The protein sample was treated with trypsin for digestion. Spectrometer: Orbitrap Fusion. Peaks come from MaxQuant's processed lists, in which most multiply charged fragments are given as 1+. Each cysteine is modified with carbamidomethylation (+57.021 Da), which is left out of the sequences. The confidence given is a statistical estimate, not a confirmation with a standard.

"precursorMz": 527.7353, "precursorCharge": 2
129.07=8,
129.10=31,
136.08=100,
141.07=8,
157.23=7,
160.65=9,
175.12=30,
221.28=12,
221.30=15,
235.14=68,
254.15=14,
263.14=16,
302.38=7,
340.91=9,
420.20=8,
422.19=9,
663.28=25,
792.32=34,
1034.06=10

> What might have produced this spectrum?
1) YVEQDMNR (98%)

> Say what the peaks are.
136.08: Y immonium
235.14: a2
792.32: y6
175.12: y1
663.28: y5
263.14: b2
420.20: y3

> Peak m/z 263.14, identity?
You are looking at b2 at m/z 263.14, which corresponds to the first 2 residues (YV), charge 1+.

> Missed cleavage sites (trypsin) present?
Missed sites: 0.

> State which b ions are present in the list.
b2.

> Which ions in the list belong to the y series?
y1, y3, y5 and y6.